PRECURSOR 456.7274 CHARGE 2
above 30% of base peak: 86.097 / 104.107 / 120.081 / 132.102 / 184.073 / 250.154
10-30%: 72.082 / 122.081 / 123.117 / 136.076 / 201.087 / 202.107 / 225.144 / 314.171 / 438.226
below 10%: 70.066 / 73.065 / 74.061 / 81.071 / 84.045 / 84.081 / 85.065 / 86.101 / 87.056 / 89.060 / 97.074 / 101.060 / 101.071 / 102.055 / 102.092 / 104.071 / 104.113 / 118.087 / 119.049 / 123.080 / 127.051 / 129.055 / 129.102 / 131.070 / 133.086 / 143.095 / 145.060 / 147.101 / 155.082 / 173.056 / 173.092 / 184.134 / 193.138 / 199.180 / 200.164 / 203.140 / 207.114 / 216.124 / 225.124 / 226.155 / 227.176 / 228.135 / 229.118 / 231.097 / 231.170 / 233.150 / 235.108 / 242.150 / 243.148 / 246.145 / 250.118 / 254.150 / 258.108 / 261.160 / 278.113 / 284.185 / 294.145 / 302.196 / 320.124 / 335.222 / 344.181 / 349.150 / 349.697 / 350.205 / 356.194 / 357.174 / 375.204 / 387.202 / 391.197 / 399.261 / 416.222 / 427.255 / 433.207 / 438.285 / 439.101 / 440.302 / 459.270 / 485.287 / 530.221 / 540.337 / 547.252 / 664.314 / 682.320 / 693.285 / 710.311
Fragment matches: 132.102 y1, 203.140 y2, 173.056 b2, 320.124 b3, 433.207 b4, 547.252 b5, 710.311 b6, 530.221 b5-NH3, 693.285 b6-NH3, 145.060 a2, 682.320 a6, 349.150 internal NYA, 375.204 internal FLN, 391.197 internal LNY, 86.097 L/I immonium, 87.056 N immonium, 120.081 F immonium, 136.076 Y immonium
Assignment: GDFLNYAL
Est. probability: 0.98
Competing matches: none
Modified residues: none | Elemental formula: C43H61N9O13 | Calculated monoisotopic mass: 911.4389 Da | Bonds covered: 6 of 7 | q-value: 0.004 | Organism: Homo sapiens | Residues the ladder does not order: G1-D2

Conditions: The sample is from Homo sapiens. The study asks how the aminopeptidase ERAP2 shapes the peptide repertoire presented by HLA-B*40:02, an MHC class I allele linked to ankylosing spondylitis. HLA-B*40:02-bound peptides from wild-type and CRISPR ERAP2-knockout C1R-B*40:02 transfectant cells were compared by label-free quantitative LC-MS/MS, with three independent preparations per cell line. Recorded for this sample: strain: HMy2.C1R transfected with HLA-B*40:02; material: B lymphoblastoid cells; extract: HLA class I-bound peptides (W6/32 immunoaffinity, acid elution). There was no protease digestion in this experiment. How were the spectra acquired? On Q Exactive, using HCD.